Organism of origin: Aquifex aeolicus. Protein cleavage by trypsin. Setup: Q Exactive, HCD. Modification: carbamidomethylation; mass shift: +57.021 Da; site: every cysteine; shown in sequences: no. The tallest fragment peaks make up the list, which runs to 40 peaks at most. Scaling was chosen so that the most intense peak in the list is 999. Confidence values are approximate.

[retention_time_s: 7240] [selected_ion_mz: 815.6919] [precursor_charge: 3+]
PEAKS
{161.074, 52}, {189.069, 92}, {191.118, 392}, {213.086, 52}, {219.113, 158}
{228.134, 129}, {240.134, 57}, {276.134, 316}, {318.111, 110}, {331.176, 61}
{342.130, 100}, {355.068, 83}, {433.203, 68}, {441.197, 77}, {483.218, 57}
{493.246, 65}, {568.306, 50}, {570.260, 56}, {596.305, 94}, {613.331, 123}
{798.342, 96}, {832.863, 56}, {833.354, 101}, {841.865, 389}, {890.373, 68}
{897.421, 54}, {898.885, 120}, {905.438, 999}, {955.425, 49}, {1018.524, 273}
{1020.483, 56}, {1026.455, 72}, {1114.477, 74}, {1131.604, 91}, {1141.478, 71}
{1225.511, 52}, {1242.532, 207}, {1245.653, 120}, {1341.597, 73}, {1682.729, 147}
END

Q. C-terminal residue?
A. Lysine (K).

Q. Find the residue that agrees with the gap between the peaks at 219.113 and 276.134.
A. The difference is 57.021, which corresponds to glycine (G), residue mass 57.021.

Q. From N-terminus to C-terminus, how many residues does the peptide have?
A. The peptide has 22 residues.

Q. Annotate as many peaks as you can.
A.
y4 433.203
y5 +H 570.260
y7 +NN 798.342
y8 +V 897.421
y9 +E 1026.455
y10 +D 1141.478
y11 +T 1242.532
y12 +V 1341.597
y15 +PDE 1682.729
y15 2+ 841.865
y16 2+ +N 898.885
y17 2+ +L 955.425
b2 +AF 219.113
b3 +G 276.134
y11-NH3 1225.511
y15-H2O 2+ 832.863
y15-NH3 2+ 833.354
y16-NH3 2+ 890.373
a2 191.118
internal-GM-CO 161.074
internal-GM 189.069
internal-PD 213.086
internal-LN 228.134
internal-GME 318.111
internal-PDE 342.130
internal-PDEV 441.197

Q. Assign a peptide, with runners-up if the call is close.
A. AFGMELNPDEVTDEVNNHNGDK
ID confidence: 0.99
Lower-ranked matches: none in contention
Further peaks fit a co-eluting peptide: ASVQNLIPLSDGSAMK (2+, m/z 815.93): y5 493.246, b6 613.331, y9 905.438, y10 1018.524, y11 1131.604, y12 1245.653